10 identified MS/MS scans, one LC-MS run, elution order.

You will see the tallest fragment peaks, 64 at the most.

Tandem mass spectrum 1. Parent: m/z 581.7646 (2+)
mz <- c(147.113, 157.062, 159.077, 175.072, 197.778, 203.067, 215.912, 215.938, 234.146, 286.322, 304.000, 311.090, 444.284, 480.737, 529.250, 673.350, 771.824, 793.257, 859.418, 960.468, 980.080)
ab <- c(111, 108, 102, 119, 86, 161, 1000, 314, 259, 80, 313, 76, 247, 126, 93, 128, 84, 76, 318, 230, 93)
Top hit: SDTGENDPISK (0.99)
Identified fragments: 859.418 y8; 234.146 y2; 444.284 y4; 960.468 y9; 203.067 b2; 673.350 y6; 480.737 y9²⁺; 175.072 a2; 147.113 y1; 159.077 internal TG; 529.250 y10-H2O²⁺

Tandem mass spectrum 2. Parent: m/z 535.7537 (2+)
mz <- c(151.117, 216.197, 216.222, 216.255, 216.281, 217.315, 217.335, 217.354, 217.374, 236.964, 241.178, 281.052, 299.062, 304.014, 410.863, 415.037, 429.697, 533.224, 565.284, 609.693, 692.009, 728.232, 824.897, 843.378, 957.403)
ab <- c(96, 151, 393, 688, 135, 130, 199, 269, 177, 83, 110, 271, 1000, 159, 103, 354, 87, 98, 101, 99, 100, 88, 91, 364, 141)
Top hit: INYDTTESK (0.90)
Identified fragments: 843.378 y7; 957.403 y8; 565.284 y5

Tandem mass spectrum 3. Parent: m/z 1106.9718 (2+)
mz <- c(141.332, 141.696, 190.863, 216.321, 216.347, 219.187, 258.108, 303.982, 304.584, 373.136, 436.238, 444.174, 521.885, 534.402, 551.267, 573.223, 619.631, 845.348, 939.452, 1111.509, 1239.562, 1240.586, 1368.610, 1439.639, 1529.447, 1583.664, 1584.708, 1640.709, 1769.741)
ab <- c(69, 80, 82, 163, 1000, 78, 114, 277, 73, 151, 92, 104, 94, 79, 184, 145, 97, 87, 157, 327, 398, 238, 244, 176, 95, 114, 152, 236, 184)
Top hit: DAEGAEGGSAEGAGDSSTLDSTTK (0.90)
Identified fragments: 1239.562 y13; 1111.509 y11; 1368.610 y14; 1640.709 y18; 1769.741 y19; 551.267 y5; 1439.639 y15; 939.452 y9; 373.136 b4; 573.223 b6; 258.108 internal AEG; 444.174 b5; 436.238 y4

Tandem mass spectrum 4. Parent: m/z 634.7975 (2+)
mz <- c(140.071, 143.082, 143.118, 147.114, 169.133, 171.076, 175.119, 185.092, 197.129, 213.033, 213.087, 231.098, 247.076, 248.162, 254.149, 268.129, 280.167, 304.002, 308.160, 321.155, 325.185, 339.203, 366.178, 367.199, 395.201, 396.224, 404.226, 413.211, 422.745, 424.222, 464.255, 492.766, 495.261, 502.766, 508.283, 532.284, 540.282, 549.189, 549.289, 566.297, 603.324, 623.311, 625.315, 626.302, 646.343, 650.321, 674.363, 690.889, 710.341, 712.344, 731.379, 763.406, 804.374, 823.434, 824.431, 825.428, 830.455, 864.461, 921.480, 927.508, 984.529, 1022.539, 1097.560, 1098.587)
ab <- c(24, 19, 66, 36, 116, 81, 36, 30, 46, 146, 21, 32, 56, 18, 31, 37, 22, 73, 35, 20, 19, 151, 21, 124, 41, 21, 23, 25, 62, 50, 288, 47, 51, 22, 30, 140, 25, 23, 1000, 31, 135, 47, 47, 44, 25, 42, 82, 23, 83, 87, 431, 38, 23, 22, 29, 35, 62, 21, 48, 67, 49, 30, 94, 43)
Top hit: MDTGTIM[Oxidation]EQVK (0.90)
Identified fragments: 247.076 b2; 424.222 y7-NH3²⁺; 921.480 y8; 650.321 y5; 763.406 y6; 147.114 y1; 502.766 y9-H2O²⁺; 864.461 y7

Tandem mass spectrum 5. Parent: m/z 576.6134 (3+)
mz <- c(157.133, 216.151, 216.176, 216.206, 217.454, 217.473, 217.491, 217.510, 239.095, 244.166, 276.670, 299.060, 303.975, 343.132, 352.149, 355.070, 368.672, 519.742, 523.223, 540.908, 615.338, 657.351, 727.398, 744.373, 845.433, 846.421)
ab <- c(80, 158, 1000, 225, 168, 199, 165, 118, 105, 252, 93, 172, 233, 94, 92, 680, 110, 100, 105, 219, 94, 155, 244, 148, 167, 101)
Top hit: QEHQVNFTEEELPK (0.90)
Identified fragments: 244.166 y2; 845.433 y7; 744.373 y6; 368.672 b6²⁺; 523.223 b4; 615.338 y5

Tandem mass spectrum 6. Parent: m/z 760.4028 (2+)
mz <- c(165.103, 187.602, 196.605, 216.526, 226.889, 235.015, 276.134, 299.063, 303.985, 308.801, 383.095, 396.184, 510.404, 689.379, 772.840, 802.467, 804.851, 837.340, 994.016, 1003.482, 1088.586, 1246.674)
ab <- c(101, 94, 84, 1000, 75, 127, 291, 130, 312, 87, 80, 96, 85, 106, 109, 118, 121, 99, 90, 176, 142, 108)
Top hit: TTASASAQLLEQTAK (0.90)
Identified fragments: 1088.586 y10; 802.467 y7; 1246.674 y12; 689.379 y6

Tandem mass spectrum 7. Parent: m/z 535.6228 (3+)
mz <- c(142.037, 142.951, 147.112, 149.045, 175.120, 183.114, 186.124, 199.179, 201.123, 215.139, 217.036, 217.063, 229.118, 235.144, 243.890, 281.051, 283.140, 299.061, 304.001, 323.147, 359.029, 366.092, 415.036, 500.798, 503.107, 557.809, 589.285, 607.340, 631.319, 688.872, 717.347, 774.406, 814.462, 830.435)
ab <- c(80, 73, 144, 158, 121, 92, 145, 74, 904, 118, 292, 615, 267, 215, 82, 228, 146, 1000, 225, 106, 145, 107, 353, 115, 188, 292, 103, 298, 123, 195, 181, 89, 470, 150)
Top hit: DLYVDGKPNTELLK (0.90)
Identified fragments: 201.123 a2; 814.462 y7; 607.340 y11²⁺; 557.809 y10²⁺; 229.118 b2; 688.872 y12²⁺; 147.112 y1

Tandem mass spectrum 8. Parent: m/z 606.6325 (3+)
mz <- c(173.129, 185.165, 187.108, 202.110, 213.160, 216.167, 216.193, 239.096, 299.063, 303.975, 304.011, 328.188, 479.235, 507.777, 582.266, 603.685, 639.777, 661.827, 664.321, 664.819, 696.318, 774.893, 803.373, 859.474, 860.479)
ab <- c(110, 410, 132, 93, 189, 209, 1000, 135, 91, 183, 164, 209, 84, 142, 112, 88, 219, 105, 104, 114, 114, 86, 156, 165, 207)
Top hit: LVDVLDSGDAAHLAM[Oxidation]M[Oxidation]K (0.90)
Identified fragments: 185.165 a2; 639.777 y12²⁺; 328.188 b3; 213.160 b2; 803.373 y15²⁺; 696.318 y13²⁺; 664.819 y13-CH4SO²⁺ M+1; 582.266 y11²⁺; 664.321 y13-CH4SO²⁺

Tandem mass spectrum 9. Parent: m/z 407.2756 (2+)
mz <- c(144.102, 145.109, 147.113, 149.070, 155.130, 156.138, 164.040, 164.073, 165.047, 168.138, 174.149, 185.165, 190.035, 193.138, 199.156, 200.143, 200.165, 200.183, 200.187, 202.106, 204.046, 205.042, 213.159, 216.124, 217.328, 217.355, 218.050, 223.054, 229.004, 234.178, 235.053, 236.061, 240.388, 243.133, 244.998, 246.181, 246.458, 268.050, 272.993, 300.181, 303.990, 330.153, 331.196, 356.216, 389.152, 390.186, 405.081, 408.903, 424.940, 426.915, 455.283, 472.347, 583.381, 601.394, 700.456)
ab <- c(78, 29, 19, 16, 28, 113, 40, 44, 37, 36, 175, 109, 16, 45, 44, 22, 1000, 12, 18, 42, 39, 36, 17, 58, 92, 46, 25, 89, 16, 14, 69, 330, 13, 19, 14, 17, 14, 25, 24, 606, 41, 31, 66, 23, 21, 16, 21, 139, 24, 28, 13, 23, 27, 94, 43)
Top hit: LVELLVK (0.85) or IVELLVK (0.05)
Mass alone cannot separate the I and L versions.
Identified fragments under the best match: 185.165 a2; 601.394 y5; 700.456 y6; 583.381 y5-H2O; 472.347 y4; 147.113 y1; 213.159 b2; 246.181 y2; 455.283 b4

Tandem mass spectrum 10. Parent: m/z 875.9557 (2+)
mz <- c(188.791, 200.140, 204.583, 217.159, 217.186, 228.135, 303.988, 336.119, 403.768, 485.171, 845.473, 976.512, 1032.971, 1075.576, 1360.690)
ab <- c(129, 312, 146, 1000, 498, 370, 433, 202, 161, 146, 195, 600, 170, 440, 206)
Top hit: NLYDGLVMTEVQIQK (0.90)
Identified fragments: 976.512 y8; 1075.576 y9; 228.135 b2; 200.140 a2; 1360.690 y12; 336.119 internal YDG; 845.473 y7

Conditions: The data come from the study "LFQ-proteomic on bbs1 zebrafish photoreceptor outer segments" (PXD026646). The analysed material came from Danio rerio. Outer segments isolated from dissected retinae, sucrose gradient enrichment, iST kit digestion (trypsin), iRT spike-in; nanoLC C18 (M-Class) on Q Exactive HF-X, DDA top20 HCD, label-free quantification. Sample conditions: material: photoreceptor outer segments (retina); genotype: wild type sibling; time: adult, 5 months; extract: sucrose gradient enriched outer segments. Protein cleavage by trypsin. The peptide ions were fragmented by HCD.